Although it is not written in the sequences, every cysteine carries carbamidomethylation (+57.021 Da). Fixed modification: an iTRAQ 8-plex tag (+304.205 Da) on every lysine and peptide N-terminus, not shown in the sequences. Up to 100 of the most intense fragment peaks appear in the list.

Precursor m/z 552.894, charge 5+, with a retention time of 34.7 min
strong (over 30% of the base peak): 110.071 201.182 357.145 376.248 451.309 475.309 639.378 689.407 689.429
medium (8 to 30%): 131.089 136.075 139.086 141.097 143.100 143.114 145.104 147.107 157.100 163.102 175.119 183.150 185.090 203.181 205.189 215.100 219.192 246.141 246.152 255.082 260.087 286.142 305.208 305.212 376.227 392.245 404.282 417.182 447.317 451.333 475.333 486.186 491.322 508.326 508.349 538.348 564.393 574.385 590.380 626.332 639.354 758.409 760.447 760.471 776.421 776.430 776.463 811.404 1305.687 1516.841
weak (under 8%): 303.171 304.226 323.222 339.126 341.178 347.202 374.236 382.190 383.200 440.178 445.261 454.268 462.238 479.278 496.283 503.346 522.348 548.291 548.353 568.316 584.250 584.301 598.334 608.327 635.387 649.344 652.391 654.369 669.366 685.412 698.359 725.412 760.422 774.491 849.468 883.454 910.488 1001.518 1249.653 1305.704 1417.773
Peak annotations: 451.309: y1 +K, 508.349: y2 +G, 639.378: y3 +M, 776.430: y4 +H, 445.261: y5^2 +L, 1305.704: y9, 758.409: y11^2 +PI, 376.248: b1 +A, 475.309: b2 +V, 574.385: b3 +V, 689.407: b4 +D, 760.447: b5 +A, 491.322: y2-NH3, 447.317: a2, 260.087: int. SGD, 382.190: int. MLH, 110.071: immonium H, 305.212: whole tag
Candidate sequences:
1. AVVDAPSGDEPIGLDMLHMGK (0.99)
Molecular formula: C106[13C]14H198N30[15N]2O37S2; Monoisotopic mass: 2759.4447 Da; Order taken from the database: P6-E10, P11-I12, G13-M16

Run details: Sample from Arachis hypogaea. The sample: run type: fraction series; material: shell; extract: high-pH reversed-phase peptide fraction; itraq channels: mixed treatment conditions. Digestion of the proteins employed trypsin. MS instrument: TripleTOF 5600.